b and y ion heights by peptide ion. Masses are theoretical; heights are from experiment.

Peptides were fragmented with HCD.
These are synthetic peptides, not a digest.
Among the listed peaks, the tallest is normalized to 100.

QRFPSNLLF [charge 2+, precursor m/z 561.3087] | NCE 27
166.086/19.56 [y1]
279.170/22.22 [y2]
285.167/2.22 [b2]
365.685/15.09 [b6^2+]
422.227/61.77 [b7^2+]
432.235/2.82 [b3]
478.769/15.36 [b8^2+]
616.320/2.33 [b5]
690.382/1.37 [y6]
730.363/43.46 [b6]
837.451/0.95 [y7]
843.447/100.00 [b7]
956.531/19.40 [b8]

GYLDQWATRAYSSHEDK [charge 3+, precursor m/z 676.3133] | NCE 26
147.113/1.50 [y1]
221.092/29.96 [b2]
262.140/1.87 [y2]
334.176/10.84 [b3]
449.203/2.25 [b4]
528.241/1.81 [y4]
546.757/4.95 [y9^2+]
597.281/11.61 [y10^2+]
615.273/1.93 [y5]
632.799/21.42 [y11^2+]
663.317/1.48 [b11^2+]
702.305/8.87 [y6]
725.839/30.88 [y12^2+]
789.868/26.78 [y13^2+]
847.382/100.00 [y14^2+]
903.924/86.96 [y15^2+]

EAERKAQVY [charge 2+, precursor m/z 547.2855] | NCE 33
182.081/57.62 [y1]
201.087/16.13 [b2]
281.150/50.10 [y2]
343.185/4.78 [b6^2+]
382.724/8.72 [y6^2+]
407.214/26.71 [b7^2+]
409.208/3.11 [y3]
456.749/48.61 [b8^2+]
482.764/22.49 [y8^2+]
486.231/13.05 [b4]
614.326/21.20 [b5]
685.363/32.62 [b6]
764.441/8.18 [y6]
813.421/100.00 [b7]
893.484/16.76 [y7]
912.490/13.75 [b8]
964.521/4.14 [y8]

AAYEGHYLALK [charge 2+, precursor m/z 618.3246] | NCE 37
143.081/41.53 [b2]
147.113/100.00 [y1]
260.197/44.63 [y2]
306.145/21.64 [b3]
331.234/40.50 [y3]
372.724/14.23 [y6^2+]
401.235/22.81 [y7^2+]
435.187/2.96 [b4]
444.318/44.19 [y4]
453.211/1.48 [b8^2+]
465.756/14.10 [y8^2+]
547.287/36.72 [y9^2+]
582.806/13.88 [y10^2+]
607.381/55.47 [y5]
629.268/31.93 [b6]
744.440/26.32 [y6]
792.331/39.58 [b7]
801.462/89.40 [y7]
905.415/41.43 [b8]
930.504/59.42 [y8]
976.452/29.79 [b9]
1089.536/2.15 [b10]
1093.568/26.78 [y9]
1164.605/4.62 [y10]

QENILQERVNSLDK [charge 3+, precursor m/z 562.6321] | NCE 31
147.113/17.33 [y1]
258.108/2.45 [b2]
262.140/12.89 [y2]
372.151/1.09 [b3]
375.224/2.00 [y3]
416.238/3.14 [y7^2+]
462.256/2.98 [y4]
480.759/12.15 [y8^2+]
544.788/38.33 [y9^2+]
576.299/2.44 [y5]
601.330/100.00 [y10^2+]
656.336/1.02 [b11^2+]
657.872/18.37 [y11^2+]
675.367/1.73 [y6]
712.878/0.95 [b12^2+]
714.894/32.01 [y12^2+]
726.378/1.05 [b6]
770.392/4.50 [b13^2+]
779.415/9.48 [y13^2+]
831.468/1.49 [y7]
960.511/1.85 [y8]
1011.522/1.51 [b8]
1088.569/1.68 [y9]
1201.654/2.11 [y10]

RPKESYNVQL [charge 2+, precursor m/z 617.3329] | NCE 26
132.102/1.54 [y1]
254.161/9.80 [b2]
260.160/36.35 [y2]
359.229/5.63 [y3]
382.256/2.15 [b3]
438.222/5.64 [b7^2+]
487.756/37.45 [b8^2+]
511.299/3.62 [b4]
551.786/100.00 [b9^2+]
598.331/2.78 [b5]
761.394/8.88 [b6]
875.437/23.43 [b7]
974.505/83.06 [b8]
980.505/1.99 [y8]
1102.564/3.56 [b9]

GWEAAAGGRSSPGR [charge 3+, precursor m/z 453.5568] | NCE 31
175.119/3.02 [y1]
232.140/0.21 [y2]
244.108/23.82 [b2]
329.193/1.49 [y3]
358.694/0.75 [y7^2+]
373.151/2.37 [b3]
387.204/5.91 [y8^2+]
416.225/0.80 [y4]
422.723/8.91 [y9^2+]
444.188/0.36 [b4]
458.241/18.24 [y10^2+]
493.760/54.20 [y11^2+]
503.257/2.18 [y5]
558.281/100.00 [y12^2+]

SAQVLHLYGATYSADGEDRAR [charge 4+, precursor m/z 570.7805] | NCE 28
159.076/34.08 [b2]
175.119/17.99 [y1]
201.632/7.07 [y3^2+]
287.135/13.04 [b3]
352.178/38.21 [y6^2+]
445.210/7.94 [y8^2+]
488.726/50.63 [y9^2+]
499.287/5.08 [b5]
594.612/25.59 [y16^3+]
620.781/23.93 [y11^2+]
632.306/30.81 [y17^3+]
636.346/7.36 [b6]
656.300/7.34 [y12^2+]
665.329/50.68 [y18^3+]
684.811/62.60 [y13^2+]
702.668/100.00 [b20^3+]
703.348/11.35 [y6]
708.015/51.22 [y19^3+]
731.694/10.99 [y20^3+]
766.342/49.58 [y14^2+]
822.884/32.35 [y15^2+]
891.414/16.09 [y16^2+]
947.956/13.59 [y17^2+]
969.515/11.77 [b9]
1040.552/7.68 [b10]

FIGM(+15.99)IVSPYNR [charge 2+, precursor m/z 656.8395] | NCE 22
175.119/3.43 [y1]
261.160/32.45 [b2]
289.162/2.63 [y2]
318.181/9.75 [b3]
424.735/1.00 [y7^2+]
452.225/1.19 [y3]
465.217/32.01 [b4]
498.253/6.51 [y8^2+]
526.763/23.86 [y9^2+]
549.278/43.80 [y4]
578.301/31.27 [b5]
583.305/8.62 [y10^2+]
636.310/100.00 [y5]
677.369/32.45 [b6]
735.378/73.00 [y6]
764.401/9.47 [b7]
848.462/28.39 [y7]
861.454/0.39 [b8]
995.498/4.62 [y8]
1024.517/0.73 [b9]
1052.519/50.54 [y9]
1138.560/1.13 [b10]
1165.603/0.72 [y10]

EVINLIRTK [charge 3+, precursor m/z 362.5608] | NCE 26
147.113/3.18 [y1]
202.634/1.94 [y3^2+]
229.118/2.40 [b2]
248.160/2.62 [y2]
259.176/8.46 [y4^2+]
315.719/32.52 [y5^2+]
372.740/100.00 [y6^2+]
404.262/20.39 [y3]
429.282/89.01 [y7^2+]
478.816/3.27 [y8^2+]
517.346/66.36 [y4]
630.430/43.29 [y5]
744.473/39.38 [y6]

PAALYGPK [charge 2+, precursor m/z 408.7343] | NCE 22
147.113/3.29 [y1]
169.097/66.50 [b2]
240.134/17.81 [b3]
244.166/7.73 [y2]
301.187/11.41 [y3]
353.218/6.71 [b4]
360.208/0.82 [y7^2+]
464.250/16.80 [y4]
516.282/2.56 [b5]
573.303/4.94 [b6]
577.334/14.14 [y5]
648.372/100.00 [y6]
670.356/0.60 [b7]
719.409/91.41 [y7]

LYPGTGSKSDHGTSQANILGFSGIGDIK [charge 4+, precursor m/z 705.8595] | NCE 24
147.113/3.27 [y1]
260.197/9.28 [y2]
277.155/29.79 [b2]
345.195/2.54 [y7^2+]
374.207/1.17 [b3]
375.224/3.26 [y3]
418.729/8.44 [y8^2+]
432.245/9.43 [y4]
447.240/2.78 [y9^2+]
503.782/16.47 [y10^2+]
529.918/2.66 [b16^3+]
532.277/1.09 [b5]
545.329/3.65 [y5]
560.324/1.51 [y11^2+]
567.932/25.98 [b17^3+]
572.275/0.58 [b11^2+]
600.786/1.16 [b12^2+]
602.351/25.61 [y6]
605.627/17.24 [b18^3+]
643.322/2.96 [b19^3+]
643.994/3.03 [y19^3+]
662.329/5.18 [b20^3+]
689.383/32.25 [y7]
711.352/1.43 [b21^3+]
740.362/2.09 [b22^3+]
758.855/2.60 [b15^2+]
794.374/11.21 [b16^2+]
816.410/1.29 [y25^3+]
836.451/17.36 [y8]
839.444/0.89 [y17^2+]
848.761/9.81 [y26^3+]
851.395/86.18 [b17^2+]
854.414/1.32 [b26^3+]
893.473/100.00 [y9]
907.937/58.94 [b18^2+]
964.479/4.77 [b19^2+]
965.487/3.31 [y19^2+]
992.990/13.79 [b20^2+]
1006.557/23.25 [y10]
1066.524/1.60 [b21^2+]
1119.641/1.80 [y11]
1138.551/1.45 [b23^2+]
1143.543/1.30 [b11]
1200.564/2.64 [b12]

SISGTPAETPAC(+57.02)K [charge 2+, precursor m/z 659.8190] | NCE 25
147.113/1.62 [y1]
201.123/19.78 [b2]
288.155/6.13 [b3]
307.143/2.13 [y2]
345.177/2.06 [b4]
378.181/0.69 [y3]
437.210/26.07 [y8^2+]
446.225/15.05 [b5]
475.233/16.86 [y4]
487.734/3.57 [y9^2+]
516.245/0.18 [y10^2+]
543.277/0.33 [b6]
559.761/6.49 [y11^2+]
576.281/8.35 [y5]
614.314/0.32 [b7]
616.303/0.72 [y12^2+]
705.324/3.72 [y6]
743.357/0.82 [b8]
776.361/3.34 [y7]
844.405/1.50 [b9]
873.413/100.00 [y8]
974.461/4.43 [y9]
1012.495/0.28 [b11]
1031.483/8.97 [y10]
1118.515/28.59 [y11]
1172.525/0.33 [b12]